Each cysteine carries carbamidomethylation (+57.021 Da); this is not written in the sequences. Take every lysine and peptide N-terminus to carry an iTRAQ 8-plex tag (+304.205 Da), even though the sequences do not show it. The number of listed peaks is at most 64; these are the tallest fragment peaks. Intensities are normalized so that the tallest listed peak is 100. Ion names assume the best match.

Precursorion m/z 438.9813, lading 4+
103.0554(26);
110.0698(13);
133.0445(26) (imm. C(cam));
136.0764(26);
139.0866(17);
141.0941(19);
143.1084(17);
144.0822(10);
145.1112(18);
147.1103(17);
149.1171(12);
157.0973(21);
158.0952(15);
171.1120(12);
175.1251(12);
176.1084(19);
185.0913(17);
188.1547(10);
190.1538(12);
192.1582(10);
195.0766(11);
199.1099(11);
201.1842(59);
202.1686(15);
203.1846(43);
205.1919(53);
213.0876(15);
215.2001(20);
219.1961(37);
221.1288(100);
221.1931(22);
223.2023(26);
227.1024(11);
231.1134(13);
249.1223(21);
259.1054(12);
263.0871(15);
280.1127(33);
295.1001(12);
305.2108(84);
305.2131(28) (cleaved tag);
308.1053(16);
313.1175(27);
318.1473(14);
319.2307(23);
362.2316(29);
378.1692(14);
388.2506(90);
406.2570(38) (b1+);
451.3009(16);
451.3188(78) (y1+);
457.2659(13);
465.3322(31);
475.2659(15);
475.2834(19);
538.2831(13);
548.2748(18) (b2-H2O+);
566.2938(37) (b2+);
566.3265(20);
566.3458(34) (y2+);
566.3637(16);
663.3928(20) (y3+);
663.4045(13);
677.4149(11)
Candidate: TCFETFPDK (90%)
Formula: C65[13C]14H121N17[15N]2O23S | Mass error: -3.0 ppm | Bond coverage: 5 of 8 | Protein: Alpha-1,4 glucan phosphorylase (PYGL, A0ABI7VWS2) | Position in protein: 355-363 | Protein's organism: Felis catus | Measured neutral mass: 1751.896 Da

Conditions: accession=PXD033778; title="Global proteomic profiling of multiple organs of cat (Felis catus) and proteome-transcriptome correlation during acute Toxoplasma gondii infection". Sample from Felis catus. Conditions of this sample: time: 7 days post-infection. The peptides come from proteins digested with trypsin. Mass spectrometer used: TripleTOF 5600.